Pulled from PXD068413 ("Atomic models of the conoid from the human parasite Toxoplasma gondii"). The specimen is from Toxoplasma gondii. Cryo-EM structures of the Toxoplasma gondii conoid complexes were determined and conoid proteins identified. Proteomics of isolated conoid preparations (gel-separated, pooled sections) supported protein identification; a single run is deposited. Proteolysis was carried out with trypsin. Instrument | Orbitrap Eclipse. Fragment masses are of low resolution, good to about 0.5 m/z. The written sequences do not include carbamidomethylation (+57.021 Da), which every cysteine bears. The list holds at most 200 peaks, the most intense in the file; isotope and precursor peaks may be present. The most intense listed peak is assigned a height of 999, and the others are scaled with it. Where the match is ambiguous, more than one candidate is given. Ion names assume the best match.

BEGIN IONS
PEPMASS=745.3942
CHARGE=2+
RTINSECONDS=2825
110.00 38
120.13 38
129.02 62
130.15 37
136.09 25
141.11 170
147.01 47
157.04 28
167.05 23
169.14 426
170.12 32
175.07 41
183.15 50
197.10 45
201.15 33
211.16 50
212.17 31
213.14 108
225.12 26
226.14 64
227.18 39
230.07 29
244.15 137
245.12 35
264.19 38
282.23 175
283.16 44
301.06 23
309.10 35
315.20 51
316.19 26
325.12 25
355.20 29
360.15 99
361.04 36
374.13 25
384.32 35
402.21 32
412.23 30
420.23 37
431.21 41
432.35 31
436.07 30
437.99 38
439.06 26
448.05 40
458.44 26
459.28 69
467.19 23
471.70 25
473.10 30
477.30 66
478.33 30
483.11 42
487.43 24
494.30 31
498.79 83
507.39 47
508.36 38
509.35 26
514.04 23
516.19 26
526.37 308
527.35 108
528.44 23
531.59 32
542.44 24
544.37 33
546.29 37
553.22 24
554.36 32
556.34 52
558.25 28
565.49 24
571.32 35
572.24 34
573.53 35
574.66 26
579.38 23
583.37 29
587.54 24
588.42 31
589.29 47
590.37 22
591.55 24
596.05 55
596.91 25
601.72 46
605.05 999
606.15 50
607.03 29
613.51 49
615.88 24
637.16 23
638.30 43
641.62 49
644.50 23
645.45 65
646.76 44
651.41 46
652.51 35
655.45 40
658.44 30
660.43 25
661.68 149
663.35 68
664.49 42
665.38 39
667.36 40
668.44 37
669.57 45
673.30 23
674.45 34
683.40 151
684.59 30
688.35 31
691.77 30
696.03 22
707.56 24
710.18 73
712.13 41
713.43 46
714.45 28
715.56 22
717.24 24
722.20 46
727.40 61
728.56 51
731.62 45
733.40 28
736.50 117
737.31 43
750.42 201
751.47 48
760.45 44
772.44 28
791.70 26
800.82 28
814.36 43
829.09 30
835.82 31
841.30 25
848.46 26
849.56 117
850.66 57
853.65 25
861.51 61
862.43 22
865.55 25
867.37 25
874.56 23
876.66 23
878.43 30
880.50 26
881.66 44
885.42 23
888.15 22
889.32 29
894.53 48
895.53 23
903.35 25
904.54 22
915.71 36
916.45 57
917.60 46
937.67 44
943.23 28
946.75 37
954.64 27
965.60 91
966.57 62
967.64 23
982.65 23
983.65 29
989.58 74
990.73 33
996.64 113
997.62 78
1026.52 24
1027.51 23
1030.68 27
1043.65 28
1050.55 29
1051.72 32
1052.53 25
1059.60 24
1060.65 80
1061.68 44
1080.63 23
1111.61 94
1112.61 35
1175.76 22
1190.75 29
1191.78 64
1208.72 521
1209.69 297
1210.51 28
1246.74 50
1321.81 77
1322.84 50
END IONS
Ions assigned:
* 244.15 = y2 +PK
* 315.20 = y3 +A
* 526.37 = y5 +PN
* 750.42 = y7 +SH
* 849.56 = y8 +V
* 996.64 = y9 +F
* 498.79 = y9^2+
* 1111.61 = y10 +D
* 1208.72 = y11 +P
* 605.05 = y11^2+
* 661.68 = y12^2+ +L
* 169.14 = b2 +AP
* 282.23 = b3 +L
* 494.30 = b5 +PD
* 1246.74 = b12
* 264.19 = b3-18
* 141.11 = a2
* 736.50 = parent-18^2+
* 120.13 = F immonium
* 527.35 = y5 iso1
* 751.47 = y7 iso1
* 850.66 = y8 iso1
* 997.62 = y9 iso1
* 1112.61 = y10 iso1
* 1209.69 = y11 iso1
Shortlist:
1) APLPDFVSHPNAPK, 99%
Elemental formula: C69H104N18O19; Calculated mass: 1488.7725 Da; Precursor error: +0.9 ppm; Bond coverage: 9 of 13; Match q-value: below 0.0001; Protein match: Uncharacterized protein (TGME49_281650, S8F3L8); Taxon: Toxoplasma gondii; Stretches of unproven order: A1-P2, S8-H9, P10-N11, P13-K14